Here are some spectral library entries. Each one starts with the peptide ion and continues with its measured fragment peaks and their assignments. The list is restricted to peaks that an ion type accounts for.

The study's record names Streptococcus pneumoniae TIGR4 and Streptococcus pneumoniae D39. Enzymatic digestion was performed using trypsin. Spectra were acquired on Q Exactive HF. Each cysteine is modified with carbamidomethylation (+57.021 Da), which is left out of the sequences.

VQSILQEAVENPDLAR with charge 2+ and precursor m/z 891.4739
mz 175.119 intensity 49 [y1];
mz 201.124 intensity 39 [int SI];
mz 228.134 intensity 68 [b2];
mz 242.151 intensity 34 [int LQ];
mz 297.156 intensity 96 [b3-H2O];
mz 315.169 intensity 50 [b3];
mz 359.242 intensity 91 [y3];
mz 410.240 intensity 38 [b4-H2O];
mz 571.327 intensity 52 [y5];
mz 685.366 intensity 70 [y6];
mz 814.404 intensity 76 [y7];
mz 984.508 intensity 96 [y9];
mz 1113.551 intensity 96 [y10];
mz 1224.575 intensity 49 [y11-NH3];
mz 1241.610 intensity 99 [y11];
mz 1354.704 intensity 100 [y12]
Probability correct: 0.99